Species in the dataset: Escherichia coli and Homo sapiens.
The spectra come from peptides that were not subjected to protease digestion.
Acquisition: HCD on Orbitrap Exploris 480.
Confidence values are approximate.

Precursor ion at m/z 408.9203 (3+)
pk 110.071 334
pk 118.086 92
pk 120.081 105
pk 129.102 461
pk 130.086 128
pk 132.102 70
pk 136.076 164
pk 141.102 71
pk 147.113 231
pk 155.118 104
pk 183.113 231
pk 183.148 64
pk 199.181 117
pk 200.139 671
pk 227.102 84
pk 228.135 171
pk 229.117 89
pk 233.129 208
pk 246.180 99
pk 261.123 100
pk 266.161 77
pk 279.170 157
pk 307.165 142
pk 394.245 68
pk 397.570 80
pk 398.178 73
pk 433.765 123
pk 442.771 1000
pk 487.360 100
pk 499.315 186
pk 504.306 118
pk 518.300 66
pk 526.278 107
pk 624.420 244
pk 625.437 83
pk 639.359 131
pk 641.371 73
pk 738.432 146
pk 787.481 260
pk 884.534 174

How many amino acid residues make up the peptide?
It contains 10 residues.

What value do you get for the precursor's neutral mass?
1223.739 Da, found by subtracting 1.00728 from the m/z and multiplying the difference by 3.

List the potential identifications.
NLLPYHKIVK 0.99

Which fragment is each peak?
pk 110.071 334 imm H
pk 118.086 92 none
pk 120.081 105 none
pk 129.102 461 y1-H2O
pk 130.086 128 y1-NH3
pk 132.102 70 none
pk 136.076 164 imm Y
pk 141.102 71 none
pk 147.113 231 y1
pk 155.118 104 none
pk 183.113 231 none
pk 183.148 64 none
pk 199.181 117 none
pk 200.139 671 a2
pk 227.102 84 none
pk 228.135 171 b2
pk 229.117 89 none
pk 233.129 208 internal PY-CO
pk 246.180 99 y2
pk 261.123 100 internal PY
pk 266.161 77 internal HK
pk 279.170 157 none
pk 307.165 142 none
pk 394.245 68 y6^2+
pk 397.570 80 none
pk 398.178 73 none
pk 433.765 123 none
pk 442.771 1000 y7^2+
pk 487.360 100 y4
pk 499.315 186 y8^2+
pk 504.306 118 none
pk 518.300 66 none
pk 526.278 107 internal PYHK
pk 624.420 244 y5
pk 625.437 83 none
pk 639.359 131 internal PYHKI
pk 641.371 73 none
pk 738.432 146 internal PYHKIV
pk 787.481 260 y6
pk 884.534 174 y7

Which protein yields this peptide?
Nardilysin (NRDC, O43847, Homo sapiens), residues 1142 to 1151.

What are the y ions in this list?
y1, y2, y4, y5, y6, y7 and y8.